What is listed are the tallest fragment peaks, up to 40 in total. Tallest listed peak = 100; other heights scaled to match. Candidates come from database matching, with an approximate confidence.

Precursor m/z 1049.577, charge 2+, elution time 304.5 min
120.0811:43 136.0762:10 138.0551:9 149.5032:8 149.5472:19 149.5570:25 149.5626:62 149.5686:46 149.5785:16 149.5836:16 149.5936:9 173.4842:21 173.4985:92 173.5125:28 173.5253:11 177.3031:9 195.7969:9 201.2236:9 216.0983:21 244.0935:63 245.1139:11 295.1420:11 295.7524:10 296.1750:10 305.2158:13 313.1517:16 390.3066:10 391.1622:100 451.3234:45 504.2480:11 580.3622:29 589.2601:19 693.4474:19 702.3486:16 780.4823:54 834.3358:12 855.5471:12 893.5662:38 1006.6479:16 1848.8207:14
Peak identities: {"451.3234": "y1", "580.3622": "y2", "693.4474": "y3", "780.4823": "y4", "893.5662": "y5", "1006.6479": "y6", "244.0935": "b2", "391.1622": "b3", "504.2480": "b4", "702.3486": "b6", "216.0983": "a2", "295.1420": "PTN-H2O internal", "313.1517": "PTN internal", "589.2601": "PTNFE internal", "120.0811": "immonium F", "305.2158": "whole tag"}
Leading candidate: NEFIPTNFEILSLEK[TMTpro]
Posterior probability: 99%
Other possibilities: n/a
PTMs: a TMTpro tag on K15
Formula: C91[13C]7H153N19[15N]2O29
Calculated mass: 2097.1319 Da
Explained intensity: 52%
Bonds covered: 10 of 14
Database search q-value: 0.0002
From protein: Insulin-degrading enzyme (Ide, Q9JHR7)
Location: 528-542
Protein's organism: Mus musculus
Order not shown by the fragments: N1-E2, P5-T6, N7-E9

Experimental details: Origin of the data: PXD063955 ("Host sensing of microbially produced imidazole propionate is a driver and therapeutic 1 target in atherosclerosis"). The sample derives from Mus musculus. Enzyme used for proteolysis: trypsin. Instrument = Orbitrap Fusion; fragmentation = HCD.